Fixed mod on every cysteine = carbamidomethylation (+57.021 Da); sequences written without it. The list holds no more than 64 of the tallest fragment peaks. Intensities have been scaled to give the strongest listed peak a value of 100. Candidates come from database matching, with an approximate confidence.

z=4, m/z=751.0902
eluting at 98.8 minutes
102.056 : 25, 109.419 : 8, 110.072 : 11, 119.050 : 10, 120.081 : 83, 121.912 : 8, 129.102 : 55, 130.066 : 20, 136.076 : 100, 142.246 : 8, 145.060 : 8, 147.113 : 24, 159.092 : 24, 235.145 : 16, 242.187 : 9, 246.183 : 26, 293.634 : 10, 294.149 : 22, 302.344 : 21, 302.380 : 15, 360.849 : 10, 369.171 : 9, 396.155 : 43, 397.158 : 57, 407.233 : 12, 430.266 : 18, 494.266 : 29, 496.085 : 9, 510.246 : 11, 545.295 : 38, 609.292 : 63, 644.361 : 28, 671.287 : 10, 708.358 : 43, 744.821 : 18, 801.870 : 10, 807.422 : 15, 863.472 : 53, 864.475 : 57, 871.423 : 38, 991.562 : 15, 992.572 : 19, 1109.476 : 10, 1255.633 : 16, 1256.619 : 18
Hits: {"EKETNCDIMTHQLWSGAEYVDSLM(ox)K": 0.90}
Mass error: +0.4 ppm | Explained intensity: 48% | Cleavages seen: 7 of 24 | Source protein: Mitochondrial 2-methylisocitrate lyase ICL2 (ICL2, Q12031) | Organism: Saccharomyces cerevisiae | Precursor neutral mass: 3000.332 Da | Order not shown by the fragments: E1-E18
Fragment ions:
102.056: a1
110.072: H immonium
129.102: y1-H2O
136.076: Y immonium
147.113: y1
159.092: W immonium
294.149: y2
407.233: y3
430.266: y4-CH4SO
494.266: y4
545.295: y5-CH4SO
609.292: y5
644.361: y6-CH4SO
671.287: b11-H2O(2+)
708.358: y6
807.422: y7-CH4SO
871.423: y7

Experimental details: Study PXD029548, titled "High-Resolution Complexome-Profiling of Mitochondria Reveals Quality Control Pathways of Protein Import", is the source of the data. The sample comes from Saccharomyces cerevisiae. The sample: material: isolated mitochondria; extract: digitonin-solubilised protein complexes, blue native gel slice; fraction: gel slice 113. Digest: trypsin. Acquired on Orbitrap Exploris 480.